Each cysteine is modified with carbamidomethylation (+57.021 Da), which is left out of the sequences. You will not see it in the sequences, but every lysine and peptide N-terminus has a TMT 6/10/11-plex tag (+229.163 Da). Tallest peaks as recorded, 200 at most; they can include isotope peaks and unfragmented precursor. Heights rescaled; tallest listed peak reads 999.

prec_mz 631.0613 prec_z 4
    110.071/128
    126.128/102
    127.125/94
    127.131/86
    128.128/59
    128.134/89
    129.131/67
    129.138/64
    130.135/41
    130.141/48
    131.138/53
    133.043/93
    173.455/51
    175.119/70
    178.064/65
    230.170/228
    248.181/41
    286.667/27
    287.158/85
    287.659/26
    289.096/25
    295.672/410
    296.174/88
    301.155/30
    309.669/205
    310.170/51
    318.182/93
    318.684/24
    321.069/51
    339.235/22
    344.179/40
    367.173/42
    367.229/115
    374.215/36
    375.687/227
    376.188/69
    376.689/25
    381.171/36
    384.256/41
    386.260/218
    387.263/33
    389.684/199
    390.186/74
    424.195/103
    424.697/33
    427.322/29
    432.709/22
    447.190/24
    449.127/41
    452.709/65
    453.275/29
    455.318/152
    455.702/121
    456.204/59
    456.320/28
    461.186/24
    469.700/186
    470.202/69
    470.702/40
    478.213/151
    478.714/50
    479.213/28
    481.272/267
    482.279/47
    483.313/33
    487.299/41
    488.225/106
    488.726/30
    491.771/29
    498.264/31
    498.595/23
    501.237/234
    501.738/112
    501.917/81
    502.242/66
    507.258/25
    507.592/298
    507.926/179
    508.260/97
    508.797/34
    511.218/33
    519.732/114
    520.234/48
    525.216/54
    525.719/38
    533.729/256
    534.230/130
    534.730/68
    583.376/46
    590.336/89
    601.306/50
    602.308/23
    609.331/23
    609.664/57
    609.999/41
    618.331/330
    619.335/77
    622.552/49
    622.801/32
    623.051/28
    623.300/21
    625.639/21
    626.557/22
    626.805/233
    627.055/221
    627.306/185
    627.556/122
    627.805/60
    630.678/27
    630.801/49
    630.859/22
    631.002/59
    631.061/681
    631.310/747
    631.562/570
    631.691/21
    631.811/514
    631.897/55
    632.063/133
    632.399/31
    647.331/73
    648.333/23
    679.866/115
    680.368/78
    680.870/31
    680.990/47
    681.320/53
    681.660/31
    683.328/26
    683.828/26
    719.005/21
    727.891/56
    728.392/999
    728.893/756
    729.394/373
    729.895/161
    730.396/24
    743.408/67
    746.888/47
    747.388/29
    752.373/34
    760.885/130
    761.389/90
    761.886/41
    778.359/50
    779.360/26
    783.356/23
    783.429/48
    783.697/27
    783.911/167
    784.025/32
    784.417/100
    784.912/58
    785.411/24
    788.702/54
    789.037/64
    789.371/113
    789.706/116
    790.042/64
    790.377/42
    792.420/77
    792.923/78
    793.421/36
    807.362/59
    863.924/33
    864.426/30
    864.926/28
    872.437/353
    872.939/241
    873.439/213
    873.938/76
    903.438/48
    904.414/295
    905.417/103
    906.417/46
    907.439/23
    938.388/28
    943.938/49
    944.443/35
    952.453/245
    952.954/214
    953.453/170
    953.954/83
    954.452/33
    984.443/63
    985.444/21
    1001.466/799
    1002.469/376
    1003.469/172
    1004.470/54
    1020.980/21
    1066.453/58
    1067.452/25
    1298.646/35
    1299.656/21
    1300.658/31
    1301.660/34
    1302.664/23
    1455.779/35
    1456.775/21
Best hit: HNHCCQPKPPCCIQAR, near certain
Molecular formula: C98[13C]8H171N33[15N]2O28S4; Theoretical neutral mass: 2520.2125 Da; Error: +1.4 ppm; Matched intensity: 78%; Cleavages seen: 14 of 15; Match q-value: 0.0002; Organism: Homo sapiens
Fragment matches: 110.07 (H immonium) | 126.13 (reporter) | 127.13 (reporter) | 127.13 (reporter) | 128.13 (reporter) | 128.13 (reporter) | 129.13 (reporter) | 129.14 (reporter) | 130.14 (reporter) | 130.14 (reporter) | 131.14 (reporter) | 133.04 (C(cam) immonium) | 175.12 (y1) | 230.17 (cleaved tag) | 289.10 (CQ internal) | 301.16 (b3-NH3++) | 309.67 (b3++) | 310.17 (b3++ isotope) | 321.07 (CC internal) | 339.24 (a1) | 367.23 (b1) | 374.22 (y3) | 381.17 (b4-NH3++) | 389.68 (b4++) | 390.19 (b4++ isotope) | 427.32 (PK-CO internal) | 449.13 (CCQ internal) | 452.71 (y7++) | 453.28 (a2) | 455.32 (PK internal) | 456.32 (PK internal isotope) | 461.19 (b5-NH3++) | 469.70 (b5++) | 470.20 (b5++ isotope) | 470.70 (b5++ 2nd isotope) | 481.27 (b2) | 482.28 (b2 isotope) | 487.30 (y4) | 501.24 (y8++) | 501.74 (y8++ isotope) | 502.24 (y8++ 2nd isotope) | 507.59 (b8+++) | 507.93 (b8+++ isotope) | 508.26 (b8+++ 2nd isotope) | 525.22 (b6-NH3++) | 525.72 (b6-NH3++ isotope) | 533.73 (b6++) | 534.23 (b6++ isotope) | 534.73 (b6++ 2nd isotope) | 583.38 (QPK internal) | 590.34 (a3) | 601.31 (b3-NH3) | 602.31 (b3-NH3 isotope) | 618.33 (b3) | 619.34 (b3 isotope) | 625.64 (b11+++) | 626.56 (precursor-H2O++++) | 626.81 (precursor-NH3++++) | 627.06 (precursor-NH3++++ isotope) | 627.31 (precursor-NH3++++ 2nd isotope) | 627.56 (precursor-NH3++++ 3rd isotope) | 631.06 (precursor++++) | 631.31 (precursor++++ isotope) | 631.56 (precursor++++ 2nd isotope) | 631.81 (precursor++++ 3rd isotope) | 647.33 (y5) | 648.33 (y5 isotope) | 679.87 (y9++) | 680.37 (y9++ isotope) | 680.87 (y9++ 2nd isotope) | 680.99 (y14+++) | 681.32 (y14+++ isotope) | 681.66 (y14+++ 2nd isotope) | 719.01 (y15+++) | 728.39 (y10++) | 728.89 (y10++ isotope) | 729.39 (y10++ 2nd isotope) | 729.90 (y10++ 3rd isotope) | 743.41 (CQPK internal) | 752.37 (b8-NH3++) | 760.89 (b8++) | 761.39 (b8++ isotope) | 761.89 (b8++ 2nd isotope) | 778.36 (b4) | 779.36 (b4 isotope) | 783.91 (y11-NH3++) | 784.42 (y11-NH3++ isotope) | 784.91 (y11-NH3++ 2nd isotope) | 785.41 (y11-NH3++ 3rd isotope) | 792.42 (y11++) | 792.92 (y11++ isotope) | 793.42 (y11++ 2nd isotope) | 807.36 (y6) | 863.92 (y12-NH3++) | 864.43 (y12-NH3++ isotope) | 864.93 (y12-NH3++ 2nd isotope) | 872.44 (y12++) | 872.94 (y12++ isotope) | 873.44 (y12++ 2nd isotope) | 873.94 (y12++ 3rd isotope) | 904.41 (y7) | 905.42 (y7 isotope) | 906.42 (y7 2nd isotope) | 938.39 (b5) | 943.94 (y13-NH3++) | 944.44 (y13-NH3++ isotope) | 952.45 (y13++) | 952.95 (y13++ isotope) | 953.45 (y13++ 2nd isotope) | 953.95 (y13++ 3rd isotope) | 984.44 (y8-NH3) | 985.44 (y8-NH3 isotope) | 1001.47 (y8) | 1002.47 (y8 isotope) | 1003.47 (y8 2nd isotope) | 1004.47 (y8 3rd isotope) | 1020.98 (y14++) | 1066.45 (b6) | 1067.45 (b6 isotope) | 1455.78 (y10) | 1456.78 (y10 isotope)

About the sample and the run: Sample species: Homo sapiens. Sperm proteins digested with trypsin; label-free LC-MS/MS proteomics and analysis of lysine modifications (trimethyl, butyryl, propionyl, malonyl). Recorded for this sample: material: sperm from semen; clinical group: normal. Proteins were subjected to digestion with trypsin. Setup: Orbitrap Fusion, HCD.